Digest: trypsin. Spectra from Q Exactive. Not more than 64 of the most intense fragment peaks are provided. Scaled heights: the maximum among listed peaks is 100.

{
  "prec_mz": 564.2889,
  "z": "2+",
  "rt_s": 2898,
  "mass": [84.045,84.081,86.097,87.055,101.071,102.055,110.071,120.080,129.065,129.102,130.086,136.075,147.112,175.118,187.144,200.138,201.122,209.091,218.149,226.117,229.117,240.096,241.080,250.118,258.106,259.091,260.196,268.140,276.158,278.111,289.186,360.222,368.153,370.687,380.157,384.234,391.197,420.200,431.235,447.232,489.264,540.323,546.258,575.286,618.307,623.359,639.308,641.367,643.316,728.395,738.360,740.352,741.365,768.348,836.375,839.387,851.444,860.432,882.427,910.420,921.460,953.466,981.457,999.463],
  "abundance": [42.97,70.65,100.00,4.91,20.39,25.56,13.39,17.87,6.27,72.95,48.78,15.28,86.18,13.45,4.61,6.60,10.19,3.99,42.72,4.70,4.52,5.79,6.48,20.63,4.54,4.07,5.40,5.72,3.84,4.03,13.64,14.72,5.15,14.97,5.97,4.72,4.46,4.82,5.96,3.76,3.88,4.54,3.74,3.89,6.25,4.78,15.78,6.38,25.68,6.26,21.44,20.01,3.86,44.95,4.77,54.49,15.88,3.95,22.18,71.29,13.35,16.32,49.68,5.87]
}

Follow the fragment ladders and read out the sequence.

The precursor has m/z 564.2889 and charge 2+, which gives a neutral mass of 1126.563 Da.

With water plus a proton (19.018) as the starting point, the y ladder from the C-terminus reads:
y1 147.112: +128.094 = K
y2 218.149: +71.037 = A
y3 289.186: +71.037 = A
y4 360.222: +71.036 = A
y5 489.264: +129.042 = E
y6 618.307: +129.043 = E
y8 860.432: +242.125 = a mass that would fit E + L/I, or K + N
MH+ minus the last y ion: 267.14 = an unassigned stretch

For the b series, read from the N-terminus and start from a proton (1.007):
b? 268.140: +267.133 = an unassigned stretch
b? 639.308: +371.168 = an unassigned stretch
b? 768.348: +129.040 = E
b? 839.387: +71.039 = A
b? 910.420: +71.033 = A
b? 981.457: +71.037 = A
From the final b ion to the whole peptide (MH+ minus water): 128.10 = K

These steps get as far as [267.133 Da][242.125 Da]EEAAAK, leaving the gaps open.

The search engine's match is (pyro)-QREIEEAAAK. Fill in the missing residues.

267.133 Da is (pyro)-QR, whose residues add up to 267.133.
242.125 Da is EI, whose residues add up to 242.127.
The peptide's calculated mass is 1126.562 Da.

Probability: 0.99
Interpreted peaks: 84.045 = a1, 84.081 = Imm-K-NH3, 86.097 = Imm-L/I, 101.071 = Imm-Q, 102.055 = Imm-E, 129.102 = y1-H2O, 130.086 = y1-NH3, 147.112 = y1, 200.138 = y2-H2O, 201.122 = y2-NH3, 218.149 = y2, 241.080 = int EE-H2O, 259.091 = int EE, 268.140 = b2, 289.186 = y3, 360.222 = y4, 380.157 = b3-NH3, 420.200 = b7^2, 489.264 = y5, 618.307 = y6, 639.308 = b5, 740.352 = a6, 768.348 = b6, 839.387 = b7, 860.432 = y8, 882.427 = a8, 910.420 = b8, 953.466 = a9, 981.457 = b9